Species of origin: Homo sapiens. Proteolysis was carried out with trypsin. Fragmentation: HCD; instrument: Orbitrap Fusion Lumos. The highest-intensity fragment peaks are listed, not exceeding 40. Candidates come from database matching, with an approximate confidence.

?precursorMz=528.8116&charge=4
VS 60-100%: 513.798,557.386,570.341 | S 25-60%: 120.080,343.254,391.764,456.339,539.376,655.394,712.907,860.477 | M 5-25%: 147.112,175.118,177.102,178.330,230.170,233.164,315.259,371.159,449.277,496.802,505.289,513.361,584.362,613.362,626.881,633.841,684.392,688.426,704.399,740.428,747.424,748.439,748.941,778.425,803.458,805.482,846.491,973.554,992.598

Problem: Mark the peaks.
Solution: 175.118 y1 +R | 391.764 y4++ +IK(+229.16)H | 449.277 y5++ +D | 513.798 y6++ +E | 570.341 y7++ +I | 626.881 y8++ +L | 655.394 y9++ +G | 712.907 y10++ +D | 778.425 y11++ +M | 343.254 b1 +(+229.16)-I | 456.339 b2 +L | 557.386 b3 +T | 688.426 b4 +M | 803.458 b5 +D | 860.477 b6 +G | 973.554 b7 +L | 505.289 y6-NH3++ | 704.399 y10-NH3++ | 539.376 b3-H2O | 315.259 a1 | 230.170 whole tag

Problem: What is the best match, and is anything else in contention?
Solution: (+229.16)-ILTMDGLIEDIK(+229.16)HR
P(correct): 99%